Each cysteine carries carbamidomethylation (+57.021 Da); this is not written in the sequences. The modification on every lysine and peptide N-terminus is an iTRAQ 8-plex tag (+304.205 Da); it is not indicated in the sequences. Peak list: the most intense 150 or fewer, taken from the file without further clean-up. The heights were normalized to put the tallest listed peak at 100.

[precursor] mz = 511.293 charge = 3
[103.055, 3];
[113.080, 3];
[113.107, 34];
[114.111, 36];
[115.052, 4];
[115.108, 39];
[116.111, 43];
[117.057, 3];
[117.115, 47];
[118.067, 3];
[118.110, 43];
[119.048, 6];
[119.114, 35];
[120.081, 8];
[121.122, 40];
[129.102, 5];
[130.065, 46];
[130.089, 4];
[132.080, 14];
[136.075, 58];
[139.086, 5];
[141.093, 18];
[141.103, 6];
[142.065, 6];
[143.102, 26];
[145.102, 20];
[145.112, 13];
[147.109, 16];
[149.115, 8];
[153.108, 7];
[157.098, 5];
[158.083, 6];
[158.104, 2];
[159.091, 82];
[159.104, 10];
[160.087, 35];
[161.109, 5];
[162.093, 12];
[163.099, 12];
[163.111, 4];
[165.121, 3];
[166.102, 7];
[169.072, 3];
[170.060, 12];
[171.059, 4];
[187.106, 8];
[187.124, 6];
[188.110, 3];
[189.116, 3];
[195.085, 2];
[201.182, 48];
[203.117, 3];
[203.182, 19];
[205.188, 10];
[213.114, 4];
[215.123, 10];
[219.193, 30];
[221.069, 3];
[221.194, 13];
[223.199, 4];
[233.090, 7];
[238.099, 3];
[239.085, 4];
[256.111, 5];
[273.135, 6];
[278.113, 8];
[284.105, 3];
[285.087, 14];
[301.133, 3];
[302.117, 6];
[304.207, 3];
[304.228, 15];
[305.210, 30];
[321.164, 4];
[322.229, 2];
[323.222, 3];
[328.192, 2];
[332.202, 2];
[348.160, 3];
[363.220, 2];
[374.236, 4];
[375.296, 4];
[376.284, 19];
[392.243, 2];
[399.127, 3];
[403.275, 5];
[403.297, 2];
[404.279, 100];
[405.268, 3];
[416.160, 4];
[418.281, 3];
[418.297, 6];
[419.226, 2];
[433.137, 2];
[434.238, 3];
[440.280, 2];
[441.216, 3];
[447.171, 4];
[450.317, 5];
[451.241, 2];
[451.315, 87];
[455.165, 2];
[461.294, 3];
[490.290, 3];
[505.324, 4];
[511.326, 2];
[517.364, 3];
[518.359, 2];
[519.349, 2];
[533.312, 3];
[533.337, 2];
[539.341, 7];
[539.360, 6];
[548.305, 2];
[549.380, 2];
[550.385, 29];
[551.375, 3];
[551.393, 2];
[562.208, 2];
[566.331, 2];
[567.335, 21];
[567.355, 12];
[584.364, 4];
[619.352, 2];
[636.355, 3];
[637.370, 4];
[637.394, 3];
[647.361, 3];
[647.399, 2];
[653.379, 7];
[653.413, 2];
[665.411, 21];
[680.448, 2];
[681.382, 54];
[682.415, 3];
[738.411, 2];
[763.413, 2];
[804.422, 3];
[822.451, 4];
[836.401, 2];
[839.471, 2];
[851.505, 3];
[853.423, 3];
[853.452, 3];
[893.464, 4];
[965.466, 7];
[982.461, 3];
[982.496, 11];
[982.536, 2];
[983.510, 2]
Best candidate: VYNWDVK [confident]
Mods: only the fixed ones | Monoisotopic mass: 1530.8656 Da | Bonds covered: 6 of 6 | Observed mass: 1530.857 Da | Residues the ladder does not order: none
Matched peaks: reporter ion at 113.107, reporter ion at 114.111, reporter ion at 115.108, reporter ion at 116.111, reporter ion at 117.115, reporter ion at 118.110, reporter ion at 119.114, reporter ion at 121.122, immonium Y at 136.075, immonium W at 159.091, internal YN at 278.113, tag ion at 305.210, a1 at 376.284, b1 at 404.279, y1 at 451.315, a2 at 539.341, y2 at 550.385, y2 13C at 551.393, b2 at 567.335, y3-H2O at 647.399, a3 at 653.379, y3 at 665.411, b3 at 681.382, y4 at 851.505, b5-NH3 at 965.466, b5 at 982.496

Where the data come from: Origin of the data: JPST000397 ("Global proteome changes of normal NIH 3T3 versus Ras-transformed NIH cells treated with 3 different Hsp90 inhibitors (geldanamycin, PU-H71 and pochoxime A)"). Organism: Mus musculus. The sample: material: cultured fibroblast cells; time: 24 h treatment; medium: DMEM with 10% fetal bovine serum; mixed in run: normal NIH-3T3 and Ras-transformed NIH-3T3 cells treated with vehicle (DMSO), geldanamycin, PU-H71 or pochoxime A. The sample was digested using trypsin. Instrument of acquisition: TripleTOF 5600.